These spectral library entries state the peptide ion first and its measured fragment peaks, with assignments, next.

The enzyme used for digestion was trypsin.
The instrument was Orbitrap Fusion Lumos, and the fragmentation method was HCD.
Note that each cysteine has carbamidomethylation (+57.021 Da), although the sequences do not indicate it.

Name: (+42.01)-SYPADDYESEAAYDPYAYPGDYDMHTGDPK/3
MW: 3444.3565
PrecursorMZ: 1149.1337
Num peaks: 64
126.055 12
129.103 10 y1-H2O
136.076 100 imm. Y
138.055 26
141.103 6
147.113 10 y1
168.066 9
169.097 8
186.076 9
204.087 29
226.155 11 y2-H2O
233.129 22
244.166 74 y2
251.103 6
261.124 19
270.109 8 internal PGD
275.103 10 b2-H2O
279.098 10
284.125 27 internal PAD
293.114 6 b2
332.161 25 internal YPA
376.151 9 internal YDP
390.167 7 b3
399.152 53 internal PADD
411.163 11 internal HTGD
447.188 12 internal YPAD
467.230 7
517.262 7 y5
534.221 11
542.204 11
548.200 7 internal PGDYD
562.216 17 internal PADDY
610.250 6
654.322 10 y6
666.781 13 y12^2
673.246 7 b6-H2O
691.258 28 b6
760.277 6
778.289 7
785.362 13 y7
816.300 13
820.295 10
854.319 6 b7
889.323 9
900.397 6 y8
907.333 10
917.346 7
978.370 16
992.342 11
1031.397 6
1049.407 14
1063.455 9 y9
1071.385 12
1089.396 91
1212.470 7
1235.500 9 y11
1252.459 19 b11-H2O
1314.538 6 y12-H2O
1323.494 7 b12-H2O
1327.497 19
1332.554 52 y12
1495.620 10 y13
1583.613 12
1826.772 6 y16
Estimated probability: 0.99